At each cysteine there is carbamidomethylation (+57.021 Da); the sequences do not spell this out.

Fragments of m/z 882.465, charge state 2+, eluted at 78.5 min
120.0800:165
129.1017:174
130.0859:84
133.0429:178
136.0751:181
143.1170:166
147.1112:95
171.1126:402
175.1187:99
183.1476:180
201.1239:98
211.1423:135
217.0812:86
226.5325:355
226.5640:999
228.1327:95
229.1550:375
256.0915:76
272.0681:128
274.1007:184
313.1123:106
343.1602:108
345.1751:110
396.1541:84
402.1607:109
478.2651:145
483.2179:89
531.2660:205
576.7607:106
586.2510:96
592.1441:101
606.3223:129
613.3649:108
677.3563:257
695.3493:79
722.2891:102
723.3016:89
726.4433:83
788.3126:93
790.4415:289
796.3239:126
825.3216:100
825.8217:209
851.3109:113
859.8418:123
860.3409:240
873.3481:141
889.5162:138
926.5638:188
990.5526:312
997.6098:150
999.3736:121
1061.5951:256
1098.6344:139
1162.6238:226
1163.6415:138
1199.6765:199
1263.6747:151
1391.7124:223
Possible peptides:
- VAGDGTTTATVLAQAM[Oxidation]IK, probability 0.99
Mods: oxidation on M16 | Formula: C74H130N20O27S | Monoisotopic mass: 1762.9135 Da | Intensity explained: 39% | Cleavages seen: 13 of 17 | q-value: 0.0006 | Protein: Chaperonin GroEL (groL, A0ABX5QTC8) | Protein's organism: Fervidobacterium changbaicum | Neutral mass: 1762.915 Da | Termini: one end was not made by the enzyme | Order taken from the database: V1-A2, G5-T6, A15-I17
Annotated peaks: y1-H2O (129.1017), y1-NH3 (130.0859), a2 (143.1170), y1 (147.1112), b2 (171.1126), b3 (228.1327), internal DGT-H2O (256.0915), internal DGT (274.1007), b4 (343.1602), y4 (478.2651), b6-H2O (483.2179), y5 (606.3223), y6-CH4SO (613.3649), y6 (677.3563), y7-CH4SO (726.4433), y7 (790.4415), y8 (889.5162), y9-CH4SO (926.5638), y9 (990.5526), y10 (1061.5951), y11-CH4SO (1098.6344), y11 (1162.6238), y12 (1263.6747)

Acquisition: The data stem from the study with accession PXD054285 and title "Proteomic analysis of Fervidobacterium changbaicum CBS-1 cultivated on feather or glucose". The material is from Fervidobacterium changbaicum. Sample details: strain: CBS-1; genome: CP026721. Proteins were proteolysed with trypsin. Instrument for these spectra: Orbitrap Exploris 480.